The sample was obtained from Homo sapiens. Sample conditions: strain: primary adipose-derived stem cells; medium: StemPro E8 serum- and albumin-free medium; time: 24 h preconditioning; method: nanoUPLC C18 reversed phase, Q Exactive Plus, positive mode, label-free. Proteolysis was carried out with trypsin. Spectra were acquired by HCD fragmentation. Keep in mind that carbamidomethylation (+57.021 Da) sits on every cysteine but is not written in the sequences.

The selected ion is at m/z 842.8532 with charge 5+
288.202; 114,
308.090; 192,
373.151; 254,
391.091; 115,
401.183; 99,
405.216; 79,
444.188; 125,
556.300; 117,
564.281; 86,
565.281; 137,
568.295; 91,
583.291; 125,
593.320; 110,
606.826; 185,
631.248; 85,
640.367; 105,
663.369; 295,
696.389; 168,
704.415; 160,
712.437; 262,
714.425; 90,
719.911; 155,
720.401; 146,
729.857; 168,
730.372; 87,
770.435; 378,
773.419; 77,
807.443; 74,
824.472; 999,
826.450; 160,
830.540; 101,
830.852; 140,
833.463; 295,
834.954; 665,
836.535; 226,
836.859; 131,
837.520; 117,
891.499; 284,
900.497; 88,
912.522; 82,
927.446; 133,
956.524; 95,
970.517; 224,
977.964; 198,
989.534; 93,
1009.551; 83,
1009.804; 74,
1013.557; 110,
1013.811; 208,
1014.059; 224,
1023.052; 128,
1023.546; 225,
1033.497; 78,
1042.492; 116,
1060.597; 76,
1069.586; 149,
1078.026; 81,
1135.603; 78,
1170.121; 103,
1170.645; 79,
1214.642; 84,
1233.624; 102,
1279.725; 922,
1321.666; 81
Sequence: SAPSLRPKDYEVDATLKSLNNQIETLLTPEGSRKNPAR with an M+1 precursor 55%
Marked peaks: 834.954 -> y15(2+), 770.435 -> y14(2+), 663.369 -> y12(2+), 891.499 -> y16(2+), 606.826 -> y11(2+), 729.857 -> b13(2+), 826.450 -> y15-NH3(2+), 719.911 -> y13(2+), 556.300 -> y10(2+), 1214.642 -> b22(2+)